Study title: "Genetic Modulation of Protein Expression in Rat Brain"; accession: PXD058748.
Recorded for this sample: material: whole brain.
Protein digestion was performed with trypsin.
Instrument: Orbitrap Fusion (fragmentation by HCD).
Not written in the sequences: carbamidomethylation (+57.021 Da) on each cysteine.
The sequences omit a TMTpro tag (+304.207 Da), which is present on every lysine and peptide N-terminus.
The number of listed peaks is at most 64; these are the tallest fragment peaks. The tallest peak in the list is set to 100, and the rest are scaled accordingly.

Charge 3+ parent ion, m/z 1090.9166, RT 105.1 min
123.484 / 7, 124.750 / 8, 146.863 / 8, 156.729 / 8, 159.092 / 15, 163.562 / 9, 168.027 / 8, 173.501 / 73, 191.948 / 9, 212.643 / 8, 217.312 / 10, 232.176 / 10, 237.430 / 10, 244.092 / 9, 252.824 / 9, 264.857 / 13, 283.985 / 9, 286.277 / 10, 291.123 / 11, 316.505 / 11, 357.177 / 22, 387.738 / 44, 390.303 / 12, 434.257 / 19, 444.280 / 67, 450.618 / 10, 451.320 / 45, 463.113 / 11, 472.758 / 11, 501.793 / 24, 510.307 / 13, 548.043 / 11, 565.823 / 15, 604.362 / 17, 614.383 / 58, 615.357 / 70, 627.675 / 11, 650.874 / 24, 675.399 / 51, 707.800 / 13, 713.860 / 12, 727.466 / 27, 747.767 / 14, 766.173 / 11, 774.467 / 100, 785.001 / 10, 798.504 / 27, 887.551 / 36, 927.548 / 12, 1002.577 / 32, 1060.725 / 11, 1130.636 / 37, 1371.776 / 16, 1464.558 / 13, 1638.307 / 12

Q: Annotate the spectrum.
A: y1 451.320; y2 614.383; y3 727.466; y4 798.504; y5 927.548; b1 434.257; b3 604.362; b4 675.399; b5 774.467; b6 887.551; b7 1002.577; b8 1130.636; b11 1371.776; internal DQ 244.092; internal IDQ 357.177; W immonium 159.092

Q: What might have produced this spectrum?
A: {"ELGAVIDQVAAALWDQGSTNEALYK": "99%"}